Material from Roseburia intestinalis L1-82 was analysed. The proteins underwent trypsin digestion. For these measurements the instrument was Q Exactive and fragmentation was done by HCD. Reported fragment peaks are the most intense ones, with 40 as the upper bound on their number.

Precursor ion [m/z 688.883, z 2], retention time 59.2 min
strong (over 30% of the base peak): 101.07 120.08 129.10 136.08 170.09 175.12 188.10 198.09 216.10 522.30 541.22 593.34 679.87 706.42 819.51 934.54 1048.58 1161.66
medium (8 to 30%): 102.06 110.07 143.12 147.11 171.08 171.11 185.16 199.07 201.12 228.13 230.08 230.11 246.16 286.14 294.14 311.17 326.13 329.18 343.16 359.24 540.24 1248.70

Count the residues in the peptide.
12 residues in total.

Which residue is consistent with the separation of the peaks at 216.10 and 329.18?
Gap 113.08: leucine or isoleucine (L/I), residue mass 113.08.

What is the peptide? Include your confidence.
QSLNDLLAYLAR
Reliability: confident
Alternative assignments: -

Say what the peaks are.
101.07 is a1, 136.08 is imm(Y), 175.12 is y1, 188.10 is a2, 198.09 is b2-H2O, 199.07 is b2-NH3, 201.12 is SL internal, 216.10 is b2, 228.13 is LN internal, 230.08 is ND internal, 246.16 is y2, 311.17 is b3-H2O, 329.18 is b3, 343.16 is LND internal, 359.24 is y3, 522.30 is y4, 540.24 is b5-H2O, 541.22 is b5-NH3, 593.34 is y5, 679.87 is prec-H2O 2+, 706.42 is y6, 819.51 is y7, 934.54 is y8, 1048.58 is y9, 1161.66 is y10, 1248.70 is y11

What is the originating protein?
Hemerythrin HHE cation binding domain protein (ROSINTL182_06046, C7G822), residues 125 to 136 (shared; other genes: 1).